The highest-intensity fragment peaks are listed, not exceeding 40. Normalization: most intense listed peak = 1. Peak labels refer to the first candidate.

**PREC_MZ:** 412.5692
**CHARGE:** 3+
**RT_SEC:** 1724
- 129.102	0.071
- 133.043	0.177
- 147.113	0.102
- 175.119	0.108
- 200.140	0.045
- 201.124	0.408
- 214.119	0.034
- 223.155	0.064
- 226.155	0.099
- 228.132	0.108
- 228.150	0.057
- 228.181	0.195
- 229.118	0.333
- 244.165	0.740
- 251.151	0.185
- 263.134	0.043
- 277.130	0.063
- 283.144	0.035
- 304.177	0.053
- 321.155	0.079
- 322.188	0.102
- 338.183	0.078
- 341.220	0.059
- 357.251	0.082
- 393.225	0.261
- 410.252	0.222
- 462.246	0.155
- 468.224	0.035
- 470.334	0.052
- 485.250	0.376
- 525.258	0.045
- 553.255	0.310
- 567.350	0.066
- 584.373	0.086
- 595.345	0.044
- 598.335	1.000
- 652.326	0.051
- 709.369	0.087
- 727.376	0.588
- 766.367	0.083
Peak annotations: y1-H2O at 129.10, imm C(cam) at 133.04, y1 at 147.11, a2 at 223.16, y2-H2O at 226.16, y2 at 244.17, b2 at 251.15, b5²⁺ at 277.13, b3-H2O at 304.18, b3 at 322.19, NLI internal at 341.22, y3 at 357.25, b4 at 393.23, y4 at 470.33, a5 at 525.26, b5 at 553.26, y5-NH3 at 567.35, y5 at 584.37, b6 at 652.33, b7 at 766.37
Matches: {"HLAAC[Carbamidomethyl]VNLIPK": 0.99}
Mods: carbamidomethylation on C5
Molecular formula: C55H94N16O14S
Mass error: +0.1 ppm
Explained intensity: 41%
Backbone bonds with an ion: 9 of 10
Observed mass: 1234.686 Da

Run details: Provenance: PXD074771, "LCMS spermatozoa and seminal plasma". Sample origin: Equus caballus. Conditions of this sample: material: spermatozoa (semen pellet). Digestion enzyme: trypsin. Instrument = Q Exactive HF; fragmentation = HCD.